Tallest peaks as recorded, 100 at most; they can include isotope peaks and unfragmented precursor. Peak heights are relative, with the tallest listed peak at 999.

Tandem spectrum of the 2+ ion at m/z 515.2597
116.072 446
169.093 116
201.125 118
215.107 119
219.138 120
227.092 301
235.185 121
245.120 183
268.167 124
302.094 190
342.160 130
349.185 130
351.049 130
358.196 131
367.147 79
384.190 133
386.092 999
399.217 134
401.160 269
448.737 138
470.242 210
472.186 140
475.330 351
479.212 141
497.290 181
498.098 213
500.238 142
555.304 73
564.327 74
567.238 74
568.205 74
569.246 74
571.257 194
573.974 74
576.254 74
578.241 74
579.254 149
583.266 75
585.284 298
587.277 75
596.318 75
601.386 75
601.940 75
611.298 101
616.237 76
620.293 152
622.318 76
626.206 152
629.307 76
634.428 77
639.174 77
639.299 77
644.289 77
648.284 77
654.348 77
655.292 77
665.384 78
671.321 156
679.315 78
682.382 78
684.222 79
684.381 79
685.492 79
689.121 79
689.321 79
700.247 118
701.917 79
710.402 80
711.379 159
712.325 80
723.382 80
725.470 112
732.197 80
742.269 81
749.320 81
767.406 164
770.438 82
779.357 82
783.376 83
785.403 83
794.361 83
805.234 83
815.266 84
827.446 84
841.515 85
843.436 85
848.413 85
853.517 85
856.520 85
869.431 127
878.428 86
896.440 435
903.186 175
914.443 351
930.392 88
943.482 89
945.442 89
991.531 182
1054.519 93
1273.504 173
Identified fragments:
y(1) 116.072
b(2) 215.107
y(2) 245.120
b(4) 401.160
b(5) 500.238
b(6) 571.257
b(7) 684.381
b(8)-18 767.406
b(8) 785.403
b(9)-18 896.440
b(9) 914.443
Proposed sequence: VDADVALTEP
Match confidence: 0.50
Alternative assignments: DVQVETIEP [0.40]
Measured neutral mass: 1028.505 Da

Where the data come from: The sample derives from Homo sapiens. The sample: run type: fraction series; strain: IHW09023; material: HLA-homozygous B lymphoblastoid cells; medium: RPMI with 15% fetal bovine serum and sodium pyruvate; extract: HLA-DQ-bound peptides (SPVL3 antibody affinity eluate); fraction: RP-HPLC fraction 19. Was there a digestion step? No, the peptides were measured without protease treatment. Spectra from TripleTOF 5600.